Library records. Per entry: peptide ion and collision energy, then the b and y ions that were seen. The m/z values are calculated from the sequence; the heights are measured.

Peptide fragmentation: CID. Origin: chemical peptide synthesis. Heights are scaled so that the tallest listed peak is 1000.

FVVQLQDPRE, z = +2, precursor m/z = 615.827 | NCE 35
<peaks>
247.144 = 124 = b2
304.162 = 7 = y2
346.213 = 54 = b3
379.196 = 2 = y6++
401.214 = 1000 = y3
443.225 = 22 = y7++
474.271 = 71 = b4
492.759 = 248 = y8++
516.241 = 188 = y4
542.293 = 100 = y9++
542.301 = 100 = b9++
587.355 = 203 = b5
644.300 = 299 = y5
715.414 = 135 = b6
757.384 = 245 = y6
830.441 = 467 = b7
885.442 = 176 = y7
927.493 = 3 = b8
984.511 = 162 = y8
1083.579 = 5 = y9
1083.595 = 5 = b9
</peaks>

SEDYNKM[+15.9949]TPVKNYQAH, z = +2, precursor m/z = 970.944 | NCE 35
<peaks>
332.109 = 73 = b3
355.172 = 51 = y3
493.200 = 2 = b8++
495.172 = 21 = b4
518.236 = 145 = y4
529.275 = 3 = y9++
591.261 = 42 = b10++
602.793 = 30 = y10++
609.215 = 94 = b5
632.279 = 206 = y5
655.308 = 36 = b11++
666.840 = 60 = y11++
712.330 = 14 = b12++
723.862 = 120 = y12++
737.310 = 115 = b6
760.374 = 325 = y6
793.861 = 34 = b13++
805.393 = 1000 = y13++
857.891 = 144 = b14++
859.442 = 47 = y7
862.907 = 649 = y14++
884.345 = 527 = b7
893.409 = 966 = b15++
927.428 = 61 = y15++
956.495 = 612 = y8
985.393 = 245 = b8
1057.542 = 460 = y9
1082.446 = 14 = b9
1181.514 = 233 = b10
1204.578 = 313 = y10
1309.609 = 190 = b11
1332.673 = 99 = y11
1423.652 = 63 = b12
1446.716 = 34 = y12
1586.716 = 106 = b13
1714.774 = 186 = b14
1785.811 = 212 = b15
</peaks>

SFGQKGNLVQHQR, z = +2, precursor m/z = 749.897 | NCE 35
<peaks>
235.108 = 93 = b2
292.129 = 25 = b3
303.156 = 133 = b6++
303.178 = 133 = y2
360.177 = 3 = b7++
420.188 = 104 = b4
440.236 = 250 = y3
466.253 = 12 = b9++
476.260 = 4 = y8++
530.283 = 11 = b10++
540.307 = 104 = y9++
548.283 = 56 = b5
568.295 = 447 = y4
604.336 = 51 = y10++
605.304 = 62 = b6
632.847 = 427 = y11++
667.363 = 298 = y5
706.381 = 161 = y12++
719.347 = 261 = b7
780.448 = 102 = y6
832.431 = 107 = b8
894.490 = 123 = y7
931.500 = 95 = b9
951.512 = 1000 = y8
1059.558 = 96 = b10
1079.607 = 134 = y9
1196.617 = 106 = b11
1207.665 = 13 = y10
1264.687 = 32 = y11
1324.676 = 70 = b12
</peaks>

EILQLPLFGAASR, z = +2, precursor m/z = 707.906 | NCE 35
<peaks>
243.134 = 29 = b2
262.151 = 11 = y2
333.188 = 21 = y3
356.218 = 34 = b3
361.203 = 1 = y7++
404.225 = 18 = y4
409.730 = 9 = y8++
461.247 = 97 = y5
466.272 = 145 = y9++
484.277 = 68 = b4
530.301 = 24 = y10++
586.843 = 169 = y11++
597.361 = 239 = b5
608.315 = 62 = y6
643.385 = 8 = y12++
694.413 = 9 = b6
721.399 = 17 = y7
807.497 = 18 = b7
818.452 = 1000 = y8
931.536 = 272 = y9
954.566 = 42 = b8
1011.587 = 9 = b9
1059.595 = 101 = y10
1082.625 = 16 = b10
1153.662 = 12 = b11
1172.679 = 32 = y11
1240.694 = 5 = b12
1285.763 = 1 = y12
</peaks>

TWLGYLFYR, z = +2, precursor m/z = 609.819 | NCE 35
<peaks>
175.119 = 3 = y1
288.134 = 464 = b2
338.182 = 71 = y2
381.203 = 1 = y5++
401.218 = 150 = b3
409.713 = 1 = y6++
458.240 = 34 = b4
466.255 = 20 = y7++
485.251 = 144 = y3
559.295 = 34 = y8++
598.335 = 164 = y4
621.303 = 35 = b5
734.387 = 74 = b6
761.398 = 105 = y5
818.420 = 629 = y6
881.456 = 41 = b7
931.504 = 1000 = y7
1044.519 = 24 = b8
1117.583 = 3 = y8
</peaks>

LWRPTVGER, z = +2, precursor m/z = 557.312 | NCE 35
<peaks>
175.119 = 147 = y1
277.166 = 8 = b4++
281.153 = 5 = y5++
300.171 = 112 = b2
304.162 = 28 = y2
329.680 = 18 = y6++
361.183 = 35 = y3
377.224 = 1 = b6++
405.735 = 7 = b7++
407.730 = 48 = y7++
456.272 = 364 = b3
460.251 = 34 = y4
470.256 = 32 = b8++
500.770 = 79 = y8++
553.325 = 1 = b4
561.299 = 18 = y5
654.372 = 40 = b5
658.352 = 1000 = y6
753.441 = 119 = b6
810.462 = 65 = b7
814.453 = 16 = y7
939.505 = 549 = b8
1000.532 = 3 = y8
</peaks>

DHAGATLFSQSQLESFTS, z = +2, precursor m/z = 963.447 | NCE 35
<peaks>
324.130 = 7 = b3
354.166 = 19 = y3
381.152 = 9 = b4
441.198 = 42 = y4
452.189 = 27 = b5
553.237 = 49 = b6
558.259 = 6 = b11++
570.241 = 52 = y5
622.289 = 15 = b12++
666.321 = 113 = b7
678.831 = 19 = b13++
683.325 = 68 = y6
743.352 = 92 = b14++
786.868 = 136 = b15++
811.383 = 43 = y7
813.389 = 291 = b8
898.415 = 111 = y8
900.421 = 80 = b9
910.926 = 1000 = b17++
1026.474 = 37 = y9
1028.480 = 167 = b10
1113.506 = 133 = y10
1115.512 = 75 = b11
1243.570 = 174 = b12
1260.574 = 82 = y11
1356.654 = 225 = b13
1373.658 = 26 = y12
1474.706 = 17 = y13
1485.697 = 316 = b14
1545.743 = 3 = y14
1572.729 = 82 = b15
1602.765 = 3 = y15
1673.802 = 7 = y16
1719.797 = 14 = b16
</peaks>

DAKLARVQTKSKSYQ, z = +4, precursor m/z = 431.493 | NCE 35
<peaks>
147.076 = 96 = y1
187.071 = 46 = b2
214.629 = 2 = b4++
247.469 = 4 = y6+++
250.147 = 1 = b5++
252.157 = 8 = b7+++
263.137 = 2 = y4++
281.152 = 8 = y7+++
306.653 = 28 = y5++
310.140 = 25 = y2
315.166 = 15 = b3
323.838 = 2 = y8+++
328.198 = 26 = b6++
328.526 = 26 = b9+++
356.861 = 15 = y9+++
370.701 = 49 = y6++
371.224 = 31 = b10+++
377.732 = 43 = b7++
397.172 = 28 = y3
400.235 = 46 = b11+++
408.895 = 60 = y10+++
428.250 = 1 = b4
441.761 = 60 = b8++
442.933 = 74 = b12+++
471.944 = 49 = b13+++
492.285 = 85 = b9++
499.287 = 72 = b5
512.967 = 892 = y13+++
525.267 = 48 = y4
526.298 = 1000 = b14+++
534.788 = 40 = y9++
536.646 = 228 = y14+++
556.333 = 83 = b10++
599.849 = 21 = b11++
612.299 = 209 = y5
648.357 = 25 = y11++
655.389 = 13 = b6
663.896 = 31 = b12++
704.899 = 46 = y12++
707.412 = 8 = b13++
740.394 = 7 = y6
754.457 = 4 = b7
768.946 = 2 = y13++
788.944 = 1 = b14++
804.465 = 1 = y14++
841.441 = 4 = y7
882.516 = 6 = b8
983.563 = 3 = b9
1111.658 = 1 = b10
</peaks>

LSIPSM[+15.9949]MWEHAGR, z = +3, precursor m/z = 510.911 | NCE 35
<peaks>
152.092 = 1 = y3++
175.119 = 2 = y1
201.123 = 42 = b2
285.143 = 2 = y5++
303.178 = 1 = y3
314.207 = 35 = b3
378.183 = 2 = y6++
411.260 = 1 = b4
440.236 = 9 = y4
517.221 = 3 = y8++
560.737 = 34 = y9++
569.279 = 3 = y5
609.263 = 1000 = y10++
614.778 = 1 = b10++
645.328 = 3 = b6
650.297 = 4 = b11++
665.805 = 162 = y11++
678.807 = 1 = b12++
709.321 = 66 = y12++
755.358 = 1 = y6
776.368 = 3 = b7
962.447 = 1 = b8
</peaks>

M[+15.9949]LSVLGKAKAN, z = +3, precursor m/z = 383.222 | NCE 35
<peaks>
166.600 = 2 = y3++
202.119 = 2 = y4++
261.127 = 1 = b2
351.219 = 8 = y7++
373.217 = 1 = b7++
400.753 = 68 = y8++
403.230 = 53 = y4
408.736 = 1 = b8++
444.269 = 1000 = y9++
447.227 = 5 = b4
472.784 = 4 = b9++
500.811 = 276 = y10++
508.302 = 8 = b10++
531.325 = 6 = y5
560.311 = 3 = b5
588.346 = 29 = y6
617.333 = 1 = b6
701.430 = 17 = y7
745.428 = 1 = b7
800.499 = 1 = y8
816.465 = 1 = b8
887.531 = 1 = y9
</peaks>

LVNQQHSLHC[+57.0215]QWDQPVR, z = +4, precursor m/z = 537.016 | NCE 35
<peaks>
175.119 = 61 = y1
186.124 = 110 = y3++
213.160 = 331 = b2
250.153 = 20 = y4++
274.187 = 46 = y2
307.666 = 34 = y5++
327.203 = 44 = b3
353.189 = 32 = b9+++
360.693 = 29 = b6++
371.240 = 1000 = y3
400.706 = 28 = y6++
404.209 = 28 = b7++
406.533 = 21 = b10+++
409.189 = 30 = y9+++
449.219 = 108 = b11+++
455.261 = 37 = b4
464.735 = 41 = y7++
499.299 = 469 = y4
511.246 = 198 = b12+++
521.581 = 96 = y12+++
544.751 = 92 = y8++
549.588 = 15 = b13+++
564.267 = 35 = y13+++
583.320 = 58 = b5
592.274 = 11 = b14+++
606.953 = 79 = y14+++
609.296 = 40 = b10++
613.280 = 21 = y9++
614.326 = 260 = y5
657.648 = 23 = b16+++
669.822 = 47 = y10++
673.325 = 464 = b11++
713.338 = 104 = y11++
720.379 = 32 = b6
766.365 = 282 = b12++
781.868 = 230 = y12++
800.405 = 88 = y6
807.411 = 6 = b7
823.878 = 547 = b13++
845.897 = 48 = y13++
887.908 = 107 = b14++
920.495 = 10 = b8
928.464 = 31 = y7
936.434 = 4 = b15++
1057.554 = 6 = b9
1088.494 = 8 = y8
1217.584 = 1 = b10
1338.637 = 1 = y10
1345.643 = 1 = b11
1425.669 = 1 = y11
</peaks>

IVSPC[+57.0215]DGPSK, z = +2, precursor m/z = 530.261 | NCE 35
<peaks>
213.160 = 219 = b2
234.145 = 2 = y2
252.127 = 2 = y5++
300.192 = 120 = b3
331.198 = 7 = y3
332.142 = 7 = y6++
380.668 = 52 = y7++
388.219 = 41 = y4
397.245 = 2 = b4
424.184 = 404 = y8++
473.719 = 36 = y9++
503.246 = 49 = y5
557.275 = 6 = b5
663.277 = 11 = y6
672.302 = 25 = b6
729.324 = 8 = b7
760.329 = 341 = y7
826.376 = 1 = b8
847.361 = 1000 = y8
913.408 = 7 = b9
946.430 = 27 = y9
</peaks>

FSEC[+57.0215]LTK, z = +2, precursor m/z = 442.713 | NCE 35
<peaks>
147.113 = 46 = y1
235.108 = 304 = b2
248.160 = 88 = y2
325.663 = 10 = y5++
361.245 = 32 = y3
364.150 = 13 = b3
369.179 = 14 = y6++
521.275 = 157 = y4
524.181 = 12 = b4
637.265 = 40 = b5
650.318 = 1000 = y5
737.350 = 566 = y6
738.313 = 209 = b6
</peaks>

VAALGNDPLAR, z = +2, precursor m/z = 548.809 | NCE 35
<peaks>
171.113 = 73 = b2
175.119 = 152 = y1
242.150 = 225 = b3
246.156 = 71 = y2
286.164 = 19 = y5++
343.185 = 6 = y6++
355.234 = 143 = b4
359.240 = 20 = y3
371.696 = 11 = y7++
412.255 = 47 = b5
428.238 = 62 = y8++
456.293 = 704 = y4
463.756 = 559 = y9++
499.275 = 92 = y10++
526.298 = 107 = b6
571.320 = 101 = y5
641.325 = 357 = b7
685.363 = 187 = y6
738.378 = 14 = b8
742.384 = 1000 = y7
851.462 = 53 = b9
855.468 = 257 = y8
922.499 = 81 = b10
926.505 = 228 = y9
997.543 = 28 = y10
</peaks>